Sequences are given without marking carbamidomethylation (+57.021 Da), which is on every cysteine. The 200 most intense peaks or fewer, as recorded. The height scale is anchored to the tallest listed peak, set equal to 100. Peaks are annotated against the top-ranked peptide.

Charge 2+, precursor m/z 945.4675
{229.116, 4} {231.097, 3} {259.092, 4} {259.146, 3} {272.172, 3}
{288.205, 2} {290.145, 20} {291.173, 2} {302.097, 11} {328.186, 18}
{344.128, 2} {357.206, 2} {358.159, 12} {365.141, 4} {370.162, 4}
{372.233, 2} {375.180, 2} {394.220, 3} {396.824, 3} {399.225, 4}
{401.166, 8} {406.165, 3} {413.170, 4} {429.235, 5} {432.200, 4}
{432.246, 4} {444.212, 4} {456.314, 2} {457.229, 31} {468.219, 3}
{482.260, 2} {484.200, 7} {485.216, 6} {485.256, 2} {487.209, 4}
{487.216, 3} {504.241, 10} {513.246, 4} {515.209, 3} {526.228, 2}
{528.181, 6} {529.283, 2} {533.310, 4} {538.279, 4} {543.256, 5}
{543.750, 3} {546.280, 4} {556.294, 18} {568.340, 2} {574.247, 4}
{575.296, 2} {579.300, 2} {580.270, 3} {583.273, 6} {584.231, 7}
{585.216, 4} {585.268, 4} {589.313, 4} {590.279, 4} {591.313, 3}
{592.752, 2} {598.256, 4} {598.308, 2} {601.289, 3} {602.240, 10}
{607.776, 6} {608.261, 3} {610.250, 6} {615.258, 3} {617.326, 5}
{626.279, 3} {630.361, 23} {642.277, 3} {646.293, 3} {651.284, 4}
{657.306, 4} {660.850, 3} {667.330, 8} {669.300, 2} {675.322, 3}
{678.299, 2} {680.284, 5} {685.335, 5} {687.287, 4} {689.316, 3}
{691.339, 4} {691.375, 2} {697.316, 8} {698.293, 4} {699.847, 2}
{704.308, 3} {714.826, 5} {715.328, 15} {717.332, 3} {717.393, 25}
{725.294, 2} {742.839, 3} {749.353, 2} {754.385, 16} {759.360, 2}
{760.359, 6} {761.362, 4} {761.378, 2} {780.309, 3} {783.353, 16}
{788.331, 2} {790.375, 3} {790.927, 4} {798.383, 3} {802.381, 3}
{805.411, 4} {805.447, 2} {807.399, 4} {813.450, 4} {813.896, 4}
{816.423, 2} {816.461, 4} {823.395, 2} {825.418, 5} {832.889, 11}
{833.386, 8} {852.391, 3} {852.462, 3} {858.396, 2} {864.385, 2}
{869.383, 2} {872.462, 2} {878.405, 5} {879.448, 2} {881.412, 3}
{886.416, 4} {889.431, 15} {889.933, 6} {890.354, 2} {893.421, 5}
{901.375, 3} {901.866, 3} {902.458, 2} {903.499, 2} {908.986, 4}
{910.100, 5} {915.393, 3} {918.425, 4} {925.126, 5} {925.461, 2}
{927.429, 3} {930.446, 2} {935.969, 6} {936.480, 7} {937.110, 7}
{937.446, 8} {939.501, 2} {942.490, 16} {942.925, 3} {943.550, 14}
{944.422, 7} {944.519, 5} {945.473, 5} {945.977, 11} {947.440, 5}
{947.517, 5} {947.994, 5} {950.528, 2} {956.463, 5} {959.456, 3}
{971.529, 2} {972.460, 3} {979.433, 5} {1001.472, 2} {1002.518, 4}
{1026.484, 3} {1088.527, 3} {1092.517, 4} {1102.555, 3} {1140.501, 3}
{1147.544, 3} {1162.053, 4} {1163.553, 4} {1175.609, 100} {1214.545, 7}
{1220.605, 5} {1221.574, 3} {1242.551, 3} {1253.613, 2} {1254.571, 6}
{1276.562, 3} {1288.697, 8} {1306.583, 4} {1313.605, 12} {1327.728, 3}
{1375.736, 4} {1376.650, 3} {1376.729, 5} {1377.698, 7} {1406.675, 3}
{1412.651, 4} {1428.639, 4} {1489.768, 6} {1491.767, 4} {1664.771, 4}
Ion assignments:
- y5, 533.310
- y6, 630.361
- y7, 717.393
- y8, 816.461
- y11, 1175.609
- y12, 1288.697
- y13, 1375.736
- y14, 1489.768
- b3, 302.097
- b4, 401.166
- b5, 515.209
- b6, 602.240
- b7, 715.328
- y11-18(2+), 579.300
- y17-17(2+), 879.448
- b6-18, 584.231
- b6-17, 585.216
- b7-18, 697.316
- b7-17, 698.293
- b12-18, 1242.551
- a5, 487.216
- a6, 574.247
- p(2+), 945.473
- p(2+) M+1, 945.977
- y13 M+1, 1376.729
Assignment: DDAVNSLPDFVSPPAFAK
ID confidence: 0.99
Close rivals: none in contention
Mods: none | Chemical formula: C86H128N20O28 | Precursor error: -0.1 ppm | Intensity explained: 26% | Bond coverage: 9 of 17 | Precursor neutral mass: 1888.920 Da

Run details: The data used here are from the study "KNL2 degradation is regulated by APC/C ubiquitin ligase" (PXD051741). Source organism: Arabidopsis thaliana. Conditions of this sample: extract: IgG bead affinity purification, in-gel tryptic digest. Proteins were subjected to digestion with trypsin. The data come from maXis.